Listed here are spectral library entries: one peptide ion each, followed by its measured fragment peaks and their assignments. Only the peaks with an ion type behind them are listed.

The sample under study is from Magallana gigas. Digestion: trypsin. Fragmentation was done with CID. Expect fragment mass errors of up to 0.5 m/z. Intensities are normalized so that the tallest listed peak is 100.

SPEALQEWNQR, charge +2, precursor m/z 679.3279
296.26  6 "b3-H2O"
303.21  10 "y2"
314.22  9 "b3"
367.26  4 "b4-H2O"
385.24  15 "b4"
417.30  48 "y3"
418.35  3 "y3 iso1"
480.37  9 "b5-H2O"
498.28  28 "b5"
499.30  3 "b5 iso1"
587.36  12 "y9(2+)"
603.41  65 "y4"
604.47  7 "y4 iso1"
608.42  12 "b6-H2O"
626.44  20 "b6"
627.37  5 "b6 iso1"
635.91  8 "y10(2+)"
670.64  60 "precursor-H2O(2+)"
714.27  3 "y5-H2O"
715.44  4 "y5-NH3"
732.44  77 "y5"
733.48  11 "y5 iso1"
737.39  10 "b7-H2O"
755.35  25 "b7"
756.40  4 "b7 iso1"
842.37  6 "y6-H2O"
843.44  10 "y6-NH3"
860.51  100 "y6"
861.51  18 "y6 iso1"
923.40  6 "b8-H2O"
924.34  3 "b8-H2O iso1"
941.40  23 "b8"
942.45  6 "b8 iso1"
956.55  3 "y7-NH3"
973.53  40 "y7"
974.52  7 "y7 iso1"
1038.50  3 "b9-NH3"
1044.53  26 "y8"
1045.61  6 "y8 iso1"
1055.46  8 "b9"
1166.59  4 "b10-NH3"
1173.66  8 "y9"
1183.51  11 "b10"
1184.47  4 "b10 iso1"
Est. probability: 99%